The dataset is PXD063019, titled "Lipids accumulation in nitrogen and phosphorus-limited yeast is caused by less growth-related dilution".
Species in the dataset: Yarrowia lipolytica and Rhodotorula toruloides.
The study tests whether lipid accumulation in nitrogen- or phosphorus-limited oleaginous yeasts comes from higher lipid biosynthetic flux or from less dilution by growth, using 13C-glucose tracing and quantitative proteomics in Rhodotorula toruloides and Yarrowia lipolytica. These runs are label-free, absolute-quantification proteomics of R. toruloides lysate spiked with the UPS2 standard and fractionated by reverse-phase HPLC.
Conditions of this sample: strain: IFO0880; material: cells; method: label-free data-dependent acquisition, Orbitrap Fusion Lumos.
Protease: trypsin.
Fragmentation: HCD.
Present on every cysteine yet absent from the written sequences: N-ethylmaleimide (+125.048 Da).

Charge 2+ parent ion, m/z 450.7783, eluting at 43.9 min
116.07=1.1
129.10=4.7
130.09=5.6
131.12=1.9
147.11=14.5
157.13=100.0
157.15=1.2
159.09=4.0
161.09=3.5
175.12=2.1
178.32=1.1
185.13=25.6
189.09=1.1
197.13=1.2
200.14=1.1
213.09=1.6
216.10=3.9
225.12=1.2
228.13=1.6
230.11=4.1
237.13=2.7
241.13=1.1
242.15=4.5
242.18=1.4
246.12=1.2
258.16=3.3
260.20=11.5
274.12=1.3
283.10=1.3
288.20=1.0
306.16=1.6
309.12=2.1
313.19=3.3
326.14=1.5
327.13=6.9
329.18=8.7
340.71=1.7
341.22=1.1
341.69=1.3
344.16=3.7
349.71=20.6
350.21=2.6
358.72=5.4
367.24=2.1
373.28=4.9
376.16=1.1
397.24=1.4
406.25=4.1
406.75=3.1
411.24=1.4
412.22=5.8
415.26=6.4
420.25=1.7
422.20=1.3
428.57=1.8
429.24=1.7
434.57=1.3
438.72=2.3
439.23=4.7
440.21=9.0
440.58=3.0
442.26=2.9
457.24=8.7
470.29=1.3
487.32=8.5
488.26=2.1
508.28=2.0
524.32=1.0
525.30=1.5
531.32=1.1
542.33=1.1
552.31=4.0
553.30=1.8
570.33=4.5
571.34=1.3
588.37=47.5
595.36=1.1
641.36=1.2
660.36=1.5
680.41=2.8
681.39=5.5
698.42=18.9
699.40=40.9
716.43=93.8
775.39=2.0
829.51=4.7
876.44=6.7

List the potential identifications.
* ALQTNLLK, 0.99

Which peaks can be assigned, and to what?
  129.10 y1-18
  130.09 y1-17
  147.11 y1
  157.13 a2
  185.13 b2
  200.14 int. NL-28
  216.10 int. TN
  228.13 int. NL
  230.11 int. QT
  242.15 int. LQ
  242.18 y2-18
  260.20 y2
  313.19 b3
  326.14 int. QTN-18
  329.18 int. TNL
  341.22 int. NLL
  344.16 int. QTN
  349.71 y6-18^2
  350.21 y6-17^2
  358.72 y6^2
  373.28 y3
  406.25 y7-18^2
  406.75 y7-17^2
  415.26 y7^2
  442.26 prec-17^2
  457.24 int. LQTN
  470.29 y4-17
  487.32 y4
  571.34 y5-17
  588.37 y5
  641.36 b6
  698.42 y6-18
  699.40 y6-17
  716.43 y6
  829.51 y7

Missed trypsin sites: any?
Missed cleavages: none.

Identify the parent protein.
Ribosomal protein S35, mitochondrial protein (Rt10032_c02g1074, A0A511K9J9, Rhodotorula toruloides), residues 172 to 179 (other genes whose proteins hold it: 2).

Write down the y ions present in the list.
y1, y2, y3, y4, y5, y6 and y7.